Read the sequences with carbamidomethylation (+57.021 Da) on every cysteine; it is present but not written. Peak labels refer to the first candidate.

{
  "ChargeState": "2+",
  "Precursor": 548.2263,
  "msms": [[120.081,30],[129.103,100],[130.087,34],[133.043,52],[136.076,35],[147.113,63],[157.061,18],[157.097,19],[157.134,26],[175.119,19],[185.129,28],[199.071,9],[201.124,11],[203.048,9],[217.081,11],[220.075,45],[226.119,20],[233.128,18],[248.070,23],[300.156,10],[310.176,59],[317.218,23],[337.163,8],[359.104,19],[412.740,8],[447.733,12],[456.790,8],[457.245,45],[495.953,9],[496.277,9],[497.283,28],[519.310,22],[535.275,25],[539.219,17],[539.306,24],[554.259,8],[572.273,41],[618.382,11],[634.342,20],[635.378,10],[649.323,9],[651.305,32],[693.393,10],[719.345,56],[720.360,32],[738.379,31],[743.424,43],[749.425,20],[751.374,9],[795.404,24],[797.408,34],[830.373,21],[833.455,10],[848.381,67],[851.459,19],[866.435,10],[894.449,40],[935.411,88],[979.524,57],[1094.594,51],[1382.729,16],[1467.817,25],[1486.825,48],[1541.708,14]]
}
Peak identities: 147.11 (y1), 310.18 (y2), 457.25 (y3), 572.27 (y4), 719.35 (y5), 848.38 (y6), 935.41 (y7), 248.07 (b2), 129.10 (y1-H2O), 130.09 (y1-NH3), 554.26 (y4-H2O), 830.37 (y6-H2O), 359.10 (b3-H2O), 133.04 (a1), 220.08 (a2), 539.22 (prec-H2O++), 199.07 (internal SE-H2O), 217.08 (internal SE), 120.08 (F immonium), 136.08 (Y immonium)
Peptide matches:
1. CSEFDFYK [0.99]
Molecular formula: C50H66N10O16S | Calculated mass: 1094.4379 Da | Share of listed intensity explained: 47% | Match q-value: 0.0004

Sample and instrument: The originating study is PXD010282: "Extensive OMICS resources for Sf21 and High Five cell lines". The study's record names Spodoptera frugiperda and Trichoplusia ni. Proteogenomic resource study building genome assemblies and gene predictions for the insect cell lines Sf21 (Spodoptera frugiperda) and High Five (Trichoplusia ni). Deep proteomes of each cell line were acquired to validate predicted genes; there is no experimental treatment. The sample: strain: High Five; material: cells; extract: tryptic peptides, high pH reversed-phase prefractionated; method: MaxQuant Andromeda peak list, HCD FTMS. Digestion was done with trypsin. Where isotope peaks gave a fragment's charge, it was converted to its singly charged m/z.